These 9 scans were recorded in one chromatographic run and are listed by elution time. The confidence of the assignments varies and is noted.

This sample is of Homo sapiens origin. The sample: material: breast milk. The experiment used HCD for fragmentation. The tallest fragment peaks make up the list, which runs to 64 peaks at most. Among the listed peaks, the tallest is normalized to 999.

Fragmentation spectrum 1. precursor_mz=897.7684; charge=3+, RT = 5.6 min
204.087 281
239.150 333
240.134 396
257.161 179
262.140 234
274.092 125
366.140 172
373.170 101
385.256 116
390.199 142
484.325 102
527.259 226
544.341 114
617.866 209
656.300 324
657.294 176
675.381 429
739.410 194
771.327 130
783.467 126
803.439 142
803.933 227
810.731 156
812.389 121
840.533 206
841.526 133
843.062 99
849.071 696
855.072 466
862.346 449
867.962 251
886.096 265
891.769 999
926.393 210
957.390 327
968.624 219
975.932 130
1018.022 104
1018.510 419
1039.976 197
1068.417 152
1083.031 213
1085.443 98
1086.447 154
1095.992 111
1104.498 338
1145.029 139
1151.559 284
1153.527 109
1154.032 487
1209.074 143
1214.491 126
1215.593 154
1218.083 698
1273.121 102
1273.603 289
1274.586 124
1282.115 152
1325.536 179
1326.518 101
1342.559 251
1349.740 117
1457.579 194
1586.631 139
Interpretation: KQKVEKVKHEDQQ(deam)QGEDEHQDK
Assignment confidence: 0.80
Alternatives: KQKVEKVKHEDQQQ(deam)GEDEHQDK (0.20)
These differ only in where the modification sits.
Organism: Homo sapiens
Precursor neutral mass: 2690.283 Da
Peak labels, assuming the first: b2-H2O 239.150; b2-NH3 240.134; b2 257.161; y2 262.140; y3-NH3 373.170; b3 385.256; y3 390.199; b4 484.325; y4 527.259; b9-H2O++ 544.341; b10++ 617.866; y5 656.300; b11++ 675.381; b12++ 739.410; y6 771.327; b13++ 803.933; y20+++ 812.389; b7 840.533; y21+++ 855.072; y14++ 862.346; b14++ 867.962; prec-H2O+++ 891.769; y15++ 926.393; y8 957.390; b8 968.624; y16++ 975.932; b17++ 1018.510; y17++ 1039.976; y9-NH3 1068.417; b18++ 1083.031; y9 1085.443; y18-NH3++ 1095.992; y18++ 1104.498; y19-H2O++ 1145.029; b19++ 1151.559; y19++ 1154.032; y20-H2O++ 1209.074; y10 1214.491; b20++ 1215.593; y20++ 1218.083; y21-NH3++ 1273.603; y21++ 1282.115; y11-NH3 1325.536; y11 1342.559; y12 1457.579; y13 1586.631

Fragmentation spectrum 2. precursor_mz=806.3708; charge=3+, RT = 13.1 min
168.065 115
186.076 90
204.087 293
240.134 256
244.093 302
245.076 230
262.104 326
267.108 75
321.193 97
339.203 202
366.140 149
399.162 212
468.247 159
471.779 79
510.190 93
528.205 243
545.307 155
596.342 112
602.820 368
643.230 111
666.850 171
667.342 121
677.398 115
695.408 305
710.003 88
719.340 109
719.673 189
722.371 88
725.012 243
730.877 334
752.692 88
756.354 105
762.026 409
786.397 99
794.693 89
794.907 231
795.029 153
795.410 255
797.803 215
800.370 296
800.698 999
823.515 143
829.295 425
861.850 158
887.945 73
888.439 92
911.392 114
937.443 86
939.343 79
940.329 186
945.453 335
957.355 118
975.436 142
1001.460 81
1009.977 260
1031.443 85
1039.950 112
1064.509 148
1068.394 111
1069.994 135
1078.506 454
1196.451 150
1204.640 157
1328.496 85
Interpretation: (pyro)-QKVEKVKHEDQQQGEDEHQD
Assignment confidence: 0.99
Alternatives: none in contention
Modified residues: cyclisation to pyroglutamate on the N-terminus
Formula: C99H153N31O40
Organism: Homo sapiens
Precursor neutral mass: 2416.091 Da
Peak labels: b2 240.134; y2-H2O 244.093; y2-NH3 245.076; y2 262.104; internal HE 267.108; b3-H2O 321.193; b3 339.203; y3 399.162; b4 468.247; b8-H2O++ 471.779; y4-H2O 510.190; y4 528.205; b9++ 545.307; b5 596.342; b10++ 602.820; y5 643.230; b11++ 666.850; b6-H2O 677.398; b6 695.408; b12-NH3++ 722.371; b12++ 730.877; b13-NH3++ 786.397; b13++ 794.907; b13++ M+1 795.410; y13++ 797.803; prec-H2O+++ 800.370; prec-NH3+++ 800.698; y7 829.295; y14++ 861.850; b15++ 887.945; b15++ M+1 888.439; y15++ 911.392; y8-H2O 939.343; y8-NH3 940.329; b16++ 945.453; y8 957.355; y16++ 975.436; b17-NH3++ 1001.460; b17++ 1009.977; y17-NH3++ 1031.443; y17++ 1039.950; y9-NH3 1068.394; b18-NH3++ 1069.994; b18++ 1078.506; y10-NH3 1196.451; b10 1204.640; y11 1328.496

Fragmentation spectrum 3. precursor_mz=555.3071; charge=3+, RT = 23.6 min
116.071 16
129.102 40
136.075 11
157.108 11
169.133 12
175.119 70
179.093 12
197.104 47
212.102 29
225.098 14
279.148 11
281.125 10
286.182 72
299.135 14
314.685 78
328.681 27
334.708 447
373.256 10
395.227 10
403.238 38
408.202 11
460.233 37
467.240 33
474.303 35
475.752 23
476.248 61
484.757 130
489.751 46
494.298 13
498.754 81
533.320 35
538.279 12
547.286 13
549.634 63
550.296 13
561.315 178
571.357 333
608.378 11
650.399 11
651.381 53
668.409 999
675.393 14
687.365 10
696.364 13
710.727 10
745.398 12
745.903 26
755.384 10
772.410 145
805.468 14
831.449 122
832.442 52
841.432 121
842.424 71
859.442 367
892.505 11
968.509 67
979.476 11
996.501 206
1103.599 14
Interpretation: RQYLPNSHPPTVVR
Assignment confidence: 0.99
Alternatives: none in contention
Modified residues: none
Formula: C74H118N24O20
Organism: Homo sapiens
Precursor neutral mass: 1662.899 Da
Peak labels: Imm-Y 136.075; y1-H2O 157.108; y1 175.119; internal SH-CO 197.104; internal PN 212.102; internal SH 225.098; internal PNS-H2O 281.125; y5++ 286.182; internal PNS 299.135; y6++ 334.708; y3 373.256; internal PPTV 395.227; y7++ 403.238; y4 474.303; b8-H2O++ 489.751; internal PPTVV 494.298; b8++ 498.754; a4 533.320; b9-H2O++ 538.279; b9++ 547.286; prec-NH3+++ 549.634; b4 561.315; y5 571.357; y6-H2O 650.399; y6-NH3 651.381; y6 668.409; b13++ 745.398; b6-NH3 755.384; b6 772.410; y7 805.468; a7 831.449; b7-H2O 841.432; b7-NH3 842.424; b7 859.442; y8 892.505; a8 968.509; b8-NH3 979.476; b8 996.501; y10 1103.599

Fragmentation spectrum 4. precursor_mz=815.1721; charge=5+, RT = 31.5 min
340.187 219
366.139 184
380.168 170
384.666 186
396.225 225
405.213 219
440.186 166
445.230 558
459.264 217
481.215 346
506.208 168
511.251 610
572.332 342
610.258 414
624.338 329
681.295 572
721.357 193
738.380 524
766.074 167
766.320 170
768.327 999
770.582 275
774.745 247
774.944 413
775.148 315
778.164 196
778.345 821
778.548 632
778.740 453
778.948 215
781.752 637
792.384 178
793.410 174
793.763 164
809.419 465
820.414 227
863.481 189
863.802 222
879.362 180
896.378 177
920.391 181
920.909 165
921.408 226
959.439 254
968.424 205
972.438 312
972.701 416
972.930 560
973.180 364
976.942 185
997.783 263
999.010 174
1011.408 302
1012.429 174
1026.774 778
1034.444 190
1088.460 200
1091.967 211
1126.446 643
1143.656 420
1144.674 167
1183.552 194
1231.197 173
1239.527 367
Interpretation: AIPVAQDLNAPSDWDSRGKDSYETSQLDDQSAETHSH isolated at M+1
Assignment confidence: 0.90
Alternatives: none in contention
Modified residues: none
Formula: C170H256N50O67
Organism: Homo sapiens
Precursor neutral mass: 4070.824 Da (M+1 peak)
Peak labels: y3 380.168; y7++ 384.666; internal PVAQ 396.225; y8-NH3++ 440.186; y4 481.215; y9++ 506.208; internal PVAQD 511.251; y5 610.258; internal PVAQDL 624.338; y6 681.295; y7 768.327; y14++ 778.345; y8-NH3 879.362; y8 896.378; y9 1011.408; y27+++ 1026.774; y29+++ 1088.460; y10 1126.446; y11 1239.527

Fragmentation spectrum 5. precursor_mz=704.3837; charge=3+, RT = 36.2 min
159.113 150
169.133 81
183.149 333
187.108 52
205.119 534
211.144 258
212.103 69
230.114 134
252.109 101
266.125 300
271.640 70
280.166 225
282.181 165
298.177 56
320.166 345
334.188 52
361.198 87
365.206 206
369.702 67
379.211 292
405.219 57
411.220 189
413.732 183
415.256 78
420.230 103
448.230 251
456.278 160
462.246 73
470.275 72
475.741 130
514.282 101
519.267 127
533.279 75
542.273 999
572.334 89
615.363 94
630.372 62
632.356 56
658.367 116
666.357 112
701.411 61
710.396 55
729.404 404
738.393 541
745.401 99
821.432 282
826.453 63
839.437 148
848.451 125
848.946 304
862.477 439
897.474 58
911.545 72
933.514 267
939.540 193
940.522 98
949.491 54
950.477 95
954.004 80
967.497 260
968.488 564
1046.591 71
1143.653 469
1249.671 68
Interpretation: HQIYPVTQ(deam)PLAPVHNPISV
Assignment confidence: 0.99
Alternatives: none in contention
Modified residues: deamidation on Q8
Formula: C98H151N25O27
Organism: Homo sapiens
Precursor neutral mass: 2110.129 Da
Peak labels: internal PL-CO 183.149; y2-H2O 187.108; y2 205.119; internal PL 211.144; internal NP 212.103; internal HN 252.109; b2 266.125; b4++ 271.640; internal PVT-H2O 280.166; internal PLA 282.181; internal PVT 298.177; b5++ 320.166; internal PVH 334.188; b3-H2O 361.198; b6++ 369.702; b3 379.211; b7-H2O++ 411.220; y4 415.256; b7++ 420.230; internal PVHN 448.230; internal HNPI 462.246; b8-H2O++ 475.741; b9++ 533.279; b4 542.273; y11++ 572.334; internal PLAPVH 615.363; internal PVHNPI 658.367; y6 666.357; a6 710.396; b6 738.393; b7-H2O 821.432; b7 839.437; b15++ 848.946; y8 862.477; b16++ 897.474; y9 933.514; b8-H2O 950.477; b17++ 954.004; b8 968.488; y10 1046.591; y11 1143.653; b11 1249.671

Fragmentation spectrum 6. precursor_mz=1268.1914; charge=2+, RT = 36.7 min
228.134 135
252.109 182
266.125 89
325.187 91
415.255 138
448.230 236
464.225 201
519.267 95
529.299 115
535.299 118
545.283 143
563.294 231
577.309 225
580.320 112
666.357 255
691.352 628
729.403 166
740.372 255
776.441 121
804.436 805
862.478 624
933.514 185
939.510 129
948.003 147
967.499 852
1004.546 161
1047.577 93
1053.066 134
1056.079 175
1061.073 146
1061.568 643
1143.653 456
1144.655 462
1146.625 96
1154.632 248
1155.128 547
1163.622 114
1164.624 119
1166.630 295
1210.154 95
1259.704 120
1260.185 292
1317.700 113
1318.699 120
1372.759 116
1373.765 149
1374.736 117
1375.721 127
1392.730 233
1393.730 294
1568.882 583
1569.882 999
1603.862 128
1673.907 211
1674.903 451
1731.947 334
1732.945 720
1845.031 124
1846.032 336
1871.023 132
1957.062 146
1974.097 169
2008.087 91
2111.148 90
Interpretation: LNPTHQIYPVTQPLAPVHNPISV
Assignment confidence: 0.99
Alternatives: none in contention
Modified residues: none
Formula: C117H183N31O32
Organism: Homo sapiens
Precursor neutral mass: 2534.368 Da
Peak labels: b2 228.134; internal HN 252.109; internal HQ 266.125; b3 325.187; y4 415.255; internal PVHN 448.230; internal PTHQ 464.225; y5 529.299; a5 535.299; b5-H2O 545.283; b5 563.294; internal PTHQI 577.309; y6 666.357; b6 691.352; internal PTHQIY 740.372; a7 776.441; b7 804.436; y8 862.478; y9 933.514; a8 939.510; b8 967.499; b19++ 1061.073; y11 1143.653; y11 M+1 1144.655; y21++ 1154.632; y21++ M+1 1155.128; b10 1163.622; b10 M+1 1164.624; y13 1372.759; y13 M+1 1373.765; b12 1392.730; b12 M+1 1393.730; y15 1568.882; y15 M+1 1569.882; b15 1673.907; y16 1731.947; y17 1845.031

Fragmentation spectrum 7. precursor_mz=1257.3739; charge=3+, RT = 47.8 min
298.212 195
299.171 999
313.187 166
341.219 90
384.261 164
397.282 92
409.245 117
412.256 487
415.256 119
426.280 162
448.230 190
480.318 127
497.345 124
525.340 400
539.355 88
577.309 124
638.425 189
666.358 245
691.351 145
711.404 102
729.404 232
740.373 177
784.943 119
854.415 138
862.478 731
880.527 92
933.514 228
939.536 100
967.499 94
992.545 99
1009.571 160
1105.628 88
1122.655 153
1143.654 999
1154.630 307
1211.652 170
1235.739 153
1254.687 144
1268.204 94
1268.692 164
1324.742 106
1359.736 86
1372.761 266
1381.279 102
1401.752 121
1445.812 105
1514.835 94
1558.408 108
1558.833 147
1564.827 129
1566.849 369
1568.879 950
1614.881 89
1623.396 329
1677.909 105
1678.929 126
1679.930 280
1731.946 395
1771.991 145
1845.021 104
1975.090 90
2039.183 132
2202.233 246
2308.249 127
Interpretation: VQALLLNQELLLNPTHQIYPVTQPLAPVHNPISV
Assignment confidence: 0.99
Alternatives: none in contention
Modified residues: none
Formula: C174H281N45O48
Organism: Homo sapiens
Precursor neutral mass: 3769.100 Da
Peak labels: internal ALL 298.212; b3 299.171; internal QAL 313.187; internal LLN 341.219; a4 384.261; b4 412.256; y4 415.256; internal PVHN 448.230; a5 497.345; b5 525.340; internal PTHQI 577.309; b6 638.425; y6 666.358; internal PTHQIY 740.373; y15++ 784.943; y8 862.478; b8 880.527; y9 933.514; b9-NH3 992.545; b9 1009.571; b10-NH3 1105.628; b10 1122.655; y11 1143.654; y21++ 1154.630; y22++ 1211.652; b11 1235.739; y12-NH3 1254.687; y23++ 1268.204; y24++ 1324.742; y13 1372.761; y25++ 1381.279; y28++ 1566.849; y15 1568.879; y29-NH3++ 1614.881; y29++ 1623.396; y30++ 1679.930; y16 1731.946; y32++ 1771.991; y17 1845.021; b18 2039.183; b19 2202.233; y21 2308.249

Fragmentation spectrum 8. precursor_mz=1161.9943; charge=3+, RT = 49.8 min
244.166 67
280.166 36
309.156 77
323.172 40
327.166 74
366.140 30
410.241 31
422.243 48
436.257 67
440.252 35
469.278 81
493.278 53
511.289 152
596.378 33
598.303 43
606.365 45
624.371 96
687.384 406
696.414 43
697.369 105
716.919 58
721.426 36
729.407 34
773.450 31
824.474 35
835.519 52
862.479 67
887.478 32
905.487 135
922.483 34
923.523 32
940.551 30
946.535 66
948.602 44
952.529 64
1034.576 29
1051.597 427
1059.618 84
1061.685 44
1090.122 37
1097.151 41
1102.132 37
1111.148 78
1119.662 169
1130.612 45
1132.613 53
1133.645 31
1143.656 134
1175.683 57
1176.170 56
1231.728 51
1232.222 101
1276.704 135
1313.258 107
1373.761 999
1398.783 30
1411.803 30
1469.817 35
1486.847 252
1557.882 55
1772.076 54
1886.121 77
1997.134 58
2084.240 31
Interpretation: LLQPLMQQVPQPIPQTLALPPQPLWSVPQPK isolated at M+1
Assignment confidence: 0.90
Alternatives: none in contention
Modified residues: none
Formula: C164H264N40O41S
Organism: Homo sapiens
Precursor neutral mass: 3482.961 Da (M+1 peak)
Peak labels: y2 244.166; internal PQT-H2O 309.156; internal PQP 323.172; internal PQT 327.166; internal VPQP 422.243; internal PQPI 436.257; internal IPQT 440.252; y4 469.278; internal PQTLA 511.289; internal PLMQQ 598.303; internal PQTLAL 624.371; y12++ 687.384; b6 696.414; internal PLMQQV 697.369; b7 824.474; b8 952.529; b9-NH3 1034.576; b9 1051.597; b11 1276.704; b12 1373.761; b13-NH3 1469.817; b13 1486.847; y14 1557.882; b18 1997.134

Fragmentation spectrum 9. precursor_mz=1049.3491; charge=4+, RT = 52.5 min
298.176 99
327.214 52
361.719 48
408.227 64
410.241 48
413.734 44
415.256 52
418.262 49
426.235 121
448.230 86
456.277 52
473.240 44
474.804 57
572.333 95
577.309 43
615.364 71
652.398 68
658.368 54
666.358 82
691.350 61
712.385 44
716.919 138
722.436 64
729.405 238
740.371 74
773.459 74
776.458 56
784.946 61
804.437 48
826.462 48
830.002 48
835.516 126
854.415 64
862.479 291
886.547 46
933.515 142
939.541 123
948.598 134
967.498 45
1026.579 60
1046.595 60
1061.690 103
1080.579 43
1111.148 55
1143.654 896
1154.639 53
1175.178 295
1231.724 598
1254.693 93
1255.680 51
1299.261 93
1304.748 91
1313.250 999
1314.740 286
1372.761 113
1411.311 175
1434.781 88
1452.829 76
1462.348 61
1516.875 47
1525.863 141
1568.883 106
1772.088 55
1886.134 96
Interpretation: RAVPVQALLLNQELLLNPTHQIYPVTQPLAPVHNPISV isolated at M+1
Assignment confidence: 0.90
Alternatives: none in contention
Modified residues: none
Formula: C193H314N52O52
Organism: Homo sapiens
Precursor neutral mass: 4193.367 Da (M+1 peak)
Peak labels: internal PVT 298.176; b3 327.214; b7++ 361.719; internal QPLA 410.241; y4 415.256; b8++ 418.262; internal LNPT 426.235; internal PVHN 448.230; b9++ 474.804; y11++ 572.333; internal PTHQI 577.309; internal PLAPVH 615.364; b12++ 652.398; internal PVHNPI 658.368; y6 666.358; b13++ 716.919; b7 722.436; internal PTHQIY 740.371; b14++ 773.459; y15++ 784.946; b15++ 830.002; b8 835.516; y8 862.479; b16++ 886.547; y9 933.515; b9 948.598; y10 1046.595; b10 1061.690; b20++ 1111.148; y11 1143.654; y21++ 1154.639; b21++ 1175.178; b22++ 1231.724; y12-NH3 1254.693; b23-NH3++ 1304.748; b23++ 1313.250; y13 1372.761; b25++ 1411.311; b26-H2O++ 1452.829; b27++ 1525.863; y15 1568.883; b16 1772.088; b17 1886.134